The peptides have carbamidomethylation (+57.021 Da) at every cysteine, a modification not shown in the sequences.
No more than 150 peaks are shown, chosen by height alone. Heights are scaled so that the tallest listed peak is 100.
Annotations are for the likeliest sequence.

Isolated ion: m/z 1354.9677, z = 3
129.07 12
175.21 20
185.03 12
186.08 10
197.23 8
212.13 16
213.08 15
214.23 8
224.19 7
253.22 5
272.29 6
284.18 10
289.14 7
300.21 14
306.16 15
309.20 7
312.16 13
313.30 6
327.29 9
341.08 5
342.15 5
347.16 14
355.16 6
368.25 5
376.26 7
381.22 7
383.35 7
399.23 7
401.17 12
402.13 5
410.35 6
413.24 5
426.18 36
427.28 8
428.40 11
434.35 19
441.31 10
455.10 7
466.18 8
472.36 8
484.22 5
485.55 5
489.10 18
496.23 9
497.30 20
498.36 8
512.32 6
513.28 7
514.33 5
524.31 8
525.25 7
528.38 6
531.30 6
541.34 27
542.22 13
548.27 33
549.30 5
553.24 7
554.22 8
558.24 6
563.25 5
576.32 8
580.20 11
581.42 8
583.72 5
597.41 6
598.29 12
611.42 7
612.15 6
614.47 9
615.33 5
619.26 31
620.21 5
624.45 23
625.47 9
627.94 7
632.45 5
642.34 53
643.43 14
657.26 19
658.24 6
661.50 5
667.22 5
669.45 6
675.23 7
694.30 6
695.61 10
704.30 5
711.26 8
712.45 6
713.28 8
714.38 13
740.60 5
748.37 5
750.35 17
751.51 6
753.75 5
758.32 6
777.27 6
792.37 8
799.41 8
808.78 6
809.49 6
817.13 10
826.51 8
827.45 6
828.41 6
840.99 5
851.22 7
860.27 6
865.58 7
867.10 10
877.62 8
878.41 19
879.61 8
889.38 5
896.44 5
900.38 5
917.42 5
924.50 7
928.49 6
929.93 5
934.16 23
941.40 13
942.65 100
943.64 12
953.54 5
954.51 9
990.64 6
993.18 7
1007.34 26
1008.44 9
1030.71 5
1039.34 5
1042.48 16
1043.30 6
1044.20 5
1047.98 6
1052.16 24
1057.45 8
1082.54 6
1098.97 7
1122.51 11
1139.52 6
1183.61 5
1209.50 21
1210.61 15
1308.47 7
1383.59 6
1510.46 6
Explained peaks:
* 175.21 = y1
* 224.19 = b2-H2O
* 289.14 = y2-NH3
* 306.16 = y2
* 428.40 = b3
* 434.35 = y3
* 524.31 = b4-NH3
* 541.34 = b4
* 542.22 = b4 isotope
* 548.27 = y4
* 549.30 = y4 isotope
* 619.26 = y5
* 620.21 = y5 isotope
* 624.45 = b5-H2O
* 625.47 = b5-H2O isotope
* 642.34 = b5
* 643.43 = b5 isotope
* 750.35 = y6
* 751.51 = y6 isotope
* 792.37 = b14^2
* 809.49 = b7-NH3
* 826.51 = b7
* 878.41 = y7
* 879.61 = y7 isotope
* 942.65 = y17^2
* 954.51 = b8
* 1007.34 = y8
* 1008.44 = y8 isotope
* 1082.54 = b9
* 1122.51 = y9
* 1183.61 = b10
* 1209.50 = y10
* 1210.61 = y10 isotope
* 1308.47 = y11
Possible sequences:
  KLWLTPSQQTDGINPDVNATPGGYNSVSDEQMANQMR | almost certain
Elemental formula: C171H268N50O61S2
Mass error: -0.9 ppm
Matched intensity: 38%
From protein: Putative virion structural protein 24 (SPN3US_0255, G5DEZ8)
Residues: 255-291
Taxon: Salmonella phage
Measured neutral mass: 4061.881 Da
Stretches of unproven order: K1-W3, P6-S7, D11-N14, P15-T20, P21-S26

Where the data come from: The sample is from Salmonella phage SPN3US. Conditions of this sample: material: cells; medium: M9CA medium with glucose. Enzyme: trypsin. Instrument: Orbitrap Fusion Lumos. Low-resolution MS/MS; allow 0.5 m/z on fragment masses.